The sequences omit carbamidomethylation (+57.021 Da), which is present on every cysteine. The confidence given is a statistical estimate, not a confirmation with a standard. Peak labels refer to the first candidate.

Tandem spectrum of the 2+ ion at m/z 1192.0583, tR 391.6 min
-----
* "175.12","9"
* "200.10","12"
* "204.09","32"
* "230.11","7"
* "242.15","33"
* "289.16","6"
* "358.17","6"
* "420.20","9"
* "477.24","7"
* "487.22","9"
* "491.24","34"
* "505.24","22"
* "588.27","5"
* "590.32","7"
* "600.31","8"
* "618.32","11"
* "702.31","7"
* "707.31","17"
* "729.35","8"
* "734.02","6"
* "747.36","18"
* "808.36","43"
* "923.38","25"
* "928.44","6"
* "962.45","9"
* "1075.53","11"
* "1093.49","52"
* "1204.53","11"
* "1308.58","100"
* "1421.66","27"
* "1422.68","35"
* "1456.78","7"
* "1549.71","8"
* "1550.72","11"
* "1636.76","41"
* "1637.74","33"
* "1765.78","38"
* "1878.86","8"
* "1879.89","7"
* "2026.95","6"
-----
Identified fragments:
y1: 175.12
y2: 289.16
y3: 420.20
y4: 491.24
y6: 707.31
y7: 808.36
y8: 923.38
y10: 1093.49
y12: 1308.58
y13: 1421.66
y14: 1549.71
y15: 1636.76
y16: 1765.78
y17: 1878.86
b3: 230.11
b4: 358.17
b5: 505.24
b6: 618.32
b7: 747.36
b9: 962.45
b10: 1075.53
y11-NH3: 1204.53
b5-H2O: 487.22
b6-H2O: 600.31
b7-H2O: 729.35
a5: 477.24
a6: 590.32
AQ internal: 200.10
QI internal: 242.15
y13 M+1: 1422.68
y14 M+1: 1550.72
Top hit: SAAQFLESQISQGLDTSEAMNR
Estimated confidence: almost certain
Alternatives: none found
Calculated monoisotopic mass: 2382.1122 Da
Mass error: -4.2 ppm
Explained intensity: 86%
Bond coverage: 16 of 21
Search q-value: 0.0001
Precursor neutral mass: 2382.102 Da
Order taken from the database: S1-A3, S11-Q12, G13-L14, S17-E18

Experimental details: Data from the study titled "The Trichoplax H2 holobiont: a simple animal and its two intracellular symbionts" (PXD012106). The sample was obtained from Trichoplax sp. H2. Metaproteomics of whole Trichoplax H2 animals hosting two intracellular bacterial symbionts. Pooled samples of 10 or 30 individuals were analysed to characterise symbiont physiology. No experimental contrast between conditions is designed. Sample details: material: whole animals. Protein digestion was performed with trypsin. The spectra come from Q Exactive, and fragmentation was by HCD.